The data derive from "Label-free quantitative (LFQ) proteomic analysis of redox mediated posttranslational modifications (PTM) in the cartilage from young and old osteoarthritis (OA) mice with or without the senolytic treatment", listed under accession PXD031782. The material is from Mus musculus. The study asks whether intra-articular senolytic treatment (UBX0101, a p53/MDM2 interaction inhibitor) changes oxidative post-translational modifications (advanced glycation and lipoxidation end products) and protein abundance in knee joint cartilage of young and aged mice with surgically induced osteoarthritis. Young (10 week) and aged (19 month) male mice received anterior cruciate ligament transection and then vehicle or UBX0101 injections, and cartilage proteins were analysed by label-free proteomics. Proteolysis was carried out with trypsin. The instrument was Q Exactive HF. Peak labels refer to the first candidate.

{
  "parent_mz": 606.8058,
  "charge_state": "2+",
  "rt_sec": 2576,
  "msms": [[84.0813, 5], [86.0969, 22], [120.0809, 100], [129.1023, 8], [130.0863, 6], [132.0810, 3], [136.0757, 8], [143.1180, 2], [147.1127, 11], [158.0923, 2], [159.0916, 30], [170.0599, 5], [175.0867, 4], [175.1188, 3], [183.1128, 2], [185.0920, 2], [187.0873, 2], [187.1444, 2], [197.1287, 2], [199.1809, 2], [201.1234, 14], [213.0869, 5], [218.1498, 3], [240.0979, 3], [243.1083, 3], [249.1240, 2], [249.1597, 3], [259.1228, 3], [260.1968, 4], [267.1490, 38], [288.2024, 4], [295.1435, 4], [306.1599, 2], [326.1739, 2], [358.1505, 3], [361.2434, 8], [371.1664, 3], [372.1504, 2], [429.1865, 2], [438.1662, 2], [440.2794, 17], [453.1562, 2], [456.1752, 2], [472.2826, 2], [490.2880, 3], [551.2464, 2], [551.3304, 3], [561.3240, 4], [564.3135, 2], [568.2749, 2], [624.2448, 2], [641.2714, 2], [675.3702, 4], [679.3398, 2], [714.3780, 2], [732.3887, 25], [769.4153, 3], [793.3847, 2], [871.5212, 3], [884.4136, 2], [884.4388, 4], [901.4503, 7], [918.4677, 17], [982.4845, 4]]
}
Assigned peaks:
84.0813: imm(K-NH3)
86.0969: imm(L/I)
120.0809: imm(F)
129.1023: y1-H2O
130.0863: y1-NH3
147.1127: y1
159.0916: imm(W)
243.1083: internal GNA
260.1968: y2
267.1490: a2
295.1435: b2
358.1505: internal WGN
361.2434: y3
372.1504: internal GNAE
429.1865: internal WGNA
490.2880: y4
561.3240: y5
675.3702: y6
714.3780: y7-H2O
732.3887: y7
918.4677: y8
ID: FFWGNAETLK
Confidence in the match: confident
Runners-up: -
Modified residues: none
Elemental formula: C59H81N13O15
Theoretical neutral mass: 1211.5975 Da
Intensity explained: 68%
Backbone bonds with an ion: 8 of 9
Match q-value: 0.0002
From protein: Nardilysin (Nrdc, Q8BHG1)
Species: Mus musculus
Neutral mass: 1211.597 Da
Order taken from the database: none